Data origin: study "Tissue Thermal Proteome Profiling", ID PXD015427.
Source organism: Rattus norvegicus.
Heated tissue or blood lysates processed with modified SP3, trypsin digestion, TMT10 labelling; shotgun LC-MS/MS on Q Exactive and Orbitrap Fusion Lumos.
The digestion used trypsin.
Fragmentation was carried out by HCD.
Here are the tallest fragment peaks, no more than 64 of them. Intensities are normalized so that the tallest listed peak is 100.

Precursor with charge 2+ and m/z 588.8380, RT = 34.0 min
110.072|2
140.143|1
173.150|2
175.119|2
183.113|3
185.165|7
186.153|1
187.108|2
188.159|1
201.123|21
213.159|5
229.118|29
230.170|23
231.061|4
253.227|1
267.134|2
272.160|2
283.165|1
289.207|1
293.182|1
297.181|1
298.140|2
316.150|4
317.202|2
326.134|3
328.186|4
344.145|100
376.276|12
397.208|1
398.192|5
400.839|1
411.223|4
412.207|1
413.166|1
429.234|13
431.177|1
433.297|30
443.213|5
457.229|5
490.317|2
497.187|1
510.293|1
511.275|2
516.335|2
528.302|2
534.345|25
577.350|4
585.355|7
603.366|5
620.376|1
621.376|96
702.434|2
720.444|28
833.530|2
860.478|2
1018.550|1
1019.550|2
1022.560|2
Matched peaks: 185.165 (int(LV-CO)), 187.108 (int(VS)), 201.123 (a2), 213.159 (int(LV)), 229.118 (b2), 230.170 (intact tag), 231.061 (int(DD)), 316.150 (a3), 326.134 (b3-H2O), 328.186 (int(DLV)), 344.145 (b3), 376.276 (y1), 429.234 (a4), 433.297 (y2), 443.213 (int(DDLV)), 457.229 (b4), 516.335 (y3-H2O), 534.345 (y3), 603.366 (y4-H2O), 621.376 (y4), 702.434 (y5-H2O), 720.444 (y5), 833.530 (y6)
Candidate: LDDLVSTGK(tmt)
Estimated probability: 99%
Modifications: a TMT 6/10/11-plex tag on K9 | Formula: C48[13C]4H90N11[15N]O18 | Theoretical neutral mass: 1175.6601 Da | Error: +1.2 ppm | Backbone bonds with an ion: 7 of 8 | Neutral mass: 1175.661 Da | Order not fixed by the main ion series: L1-D2